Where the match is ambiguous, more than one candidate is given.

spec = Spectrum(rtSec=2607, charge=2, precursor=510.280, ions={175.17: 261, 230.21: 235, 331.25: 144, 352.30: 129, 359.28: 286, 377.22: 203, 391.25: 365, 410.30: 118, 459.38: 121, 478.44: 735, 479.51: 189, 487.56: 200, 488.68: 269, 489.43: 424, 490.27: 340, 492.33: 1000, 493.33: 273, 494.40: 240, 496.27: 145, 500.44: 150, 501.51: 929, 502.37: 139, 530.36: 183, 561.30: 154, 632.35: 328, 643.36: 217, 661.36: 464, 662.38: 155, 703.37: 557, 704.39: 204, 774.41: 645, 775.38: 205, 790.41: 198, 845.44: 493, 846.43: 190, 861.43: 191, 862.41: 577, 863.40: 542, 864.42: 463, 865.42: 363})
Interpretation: (tmt)-EMAAAAAR (secure, 99%)
Formula: C39[13C]4H75N12[15N]O13S
Monoisotopic mass: 1018.5433 Da
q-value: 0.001
Protein: Tyrosine-protein kinase Fes/Fps (FES, P07332)
Taxon: Homo sapiens
Order taken from the database: none
Fragment assignments: 175.17 y1 | 230.21 y5^2 | 331.25 a1 | 359.28 b1 | 459.38 y5 | 501.51 precursor-H2O^2 | 530.36 y6 | 561.30 b3 | 632.35 b4 | 643.36 y7-H2O | 661.36 y7 | 662.38 y7 13C | 703.37 b5 | 704.39 b5 13C | 774.41 b6 | 775.38 b6 13C | 845.44 b7 | 846.43 b7 13C

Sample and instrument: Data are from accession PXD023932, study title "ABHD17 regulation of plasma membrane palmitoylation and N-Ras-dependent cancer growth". Sample source (organism): Homo sapiens. Experimental condition: strain: OCI-AML3; material: cells. Proteins were cut into peptides with trypsin. Fragmentation was done with CID. The fragment scans are low resolution (about ±0.5 m/z).